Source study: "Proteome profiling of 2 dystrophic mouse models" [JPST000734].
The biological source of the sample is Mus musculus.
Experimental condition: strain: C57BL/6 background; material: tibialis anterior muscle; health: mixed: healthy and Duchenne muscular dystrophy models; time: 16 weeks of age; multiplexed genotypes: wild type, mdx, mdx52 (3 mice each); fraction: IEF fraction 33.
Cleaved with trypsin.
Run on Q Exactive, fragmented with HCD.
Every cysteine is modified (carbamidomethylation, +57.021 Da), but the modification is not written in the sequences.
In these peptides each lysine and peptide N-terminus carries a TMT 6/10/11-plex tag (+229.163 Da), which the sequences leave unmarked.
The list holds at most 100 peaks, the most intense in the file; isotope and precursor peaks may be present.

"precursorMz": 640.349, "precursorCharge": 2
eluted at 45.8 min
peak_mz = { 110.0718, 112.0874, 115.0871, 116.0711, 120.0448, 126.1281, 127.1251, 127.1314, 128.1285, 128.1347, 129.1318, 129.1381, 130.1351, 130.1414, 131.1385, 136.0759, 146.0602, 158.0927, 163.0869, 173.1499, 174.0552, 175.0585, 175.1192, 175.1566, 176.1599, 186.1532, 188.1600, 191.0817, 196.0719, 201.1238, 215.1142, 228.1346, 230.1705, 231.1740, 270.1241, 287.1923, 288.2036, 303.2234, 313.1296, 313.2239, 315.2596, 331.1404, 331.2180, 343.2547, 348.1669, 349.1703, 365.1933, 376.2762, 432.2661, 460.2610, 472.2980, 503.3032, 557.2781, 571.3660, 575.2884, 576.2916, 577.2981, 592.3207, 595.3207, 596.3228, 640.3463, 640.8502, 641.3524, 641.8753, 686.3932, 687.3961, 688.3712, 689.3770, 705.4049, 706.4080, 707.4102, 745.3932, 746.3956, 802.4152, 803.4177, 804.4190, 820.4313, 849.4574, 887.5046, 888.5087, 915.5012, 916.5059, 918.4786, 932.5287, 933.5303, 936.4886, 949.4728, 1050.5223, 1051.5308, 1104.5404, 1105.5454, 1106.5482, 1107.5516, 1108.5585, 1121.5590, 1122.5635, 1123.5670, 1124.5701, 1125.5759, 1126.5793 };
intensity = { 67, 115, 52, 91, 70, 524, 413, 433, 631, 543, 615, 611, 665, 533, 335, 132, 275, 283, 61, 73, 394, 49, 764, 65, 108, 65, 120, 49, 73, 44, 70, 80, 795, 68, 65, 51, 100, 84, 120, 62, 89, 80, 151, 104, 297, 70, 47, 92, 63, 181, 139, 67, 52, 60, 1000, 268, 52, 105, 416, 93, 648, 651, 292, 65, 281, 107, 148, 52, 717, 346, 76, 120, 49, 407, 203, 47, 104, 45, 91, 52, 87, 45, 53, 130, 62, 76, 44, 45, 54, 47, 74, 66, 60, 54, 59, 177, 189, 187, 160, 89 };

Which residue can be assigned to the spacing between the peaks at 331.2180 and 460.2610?
With a residue mass of 129.0426, glutamate (E) matches the gap of 129.0430.

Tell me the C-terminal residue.
That is arginine (R).

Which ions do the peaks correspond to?
175.1192 y(1) +R, 365.1933 y(2) +W[Trp->Kynurenin], 592.3207 y(5) +GGL, 705.4049 y(6) +I, 820.4313 y(7) +D, 949.4728 y(8) +E, 331.2180 b(1) +T, 460.2610 b(2) +E, 575.2884 b(3) +D, 688.3712 b(4) +I, 745.3932 b(5) +G, 802.4152 b(6) +G, 915.5012 b(7) +L, 158.0927 y(1)-NH3, 348.1669 y(2)-NH3, 557.2781 b(3)-H2O, 303.2234 a(1), 432.2661 a(2), 887.5046 a(7), 640.3463 precursor++, 228.1346 int(IGG), 112.0874 immonium R-NH3, 230.1705 whole tag, 126.1281 tag reporter, 127.1251 tag reporter, 127.1314 tag reporter, 128.1285 tag reporter, 128.1347 tag reporter, 129.1318 tag reporter, 129.1381 tag reporter, 130.1351 tag reporter, 130.1414 tag reporter, 131.1385 tag reporter, 231.1740 whole tag 13C, 349.1703 y(2)-NH3 13C, 576.2916 b(3) 13C, 577.2981 b(3) 13C2, 640.8502 precursor++ 13C, 641.3524 precursor++ 13C2, 689.3770 b(4) 13C, 706.4080 y(6) 13C, 707.4102 y(6) 13C2, 746.3956 b(5) 13C, 803.4177 b(6) 13C, 804.4190 b(6) 13C2, 888.5087 a(7) 13C, 916.5059 b(7) 13C

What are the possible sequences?
TEDIGGLW[Trp->Kynurenin]R, probability 90%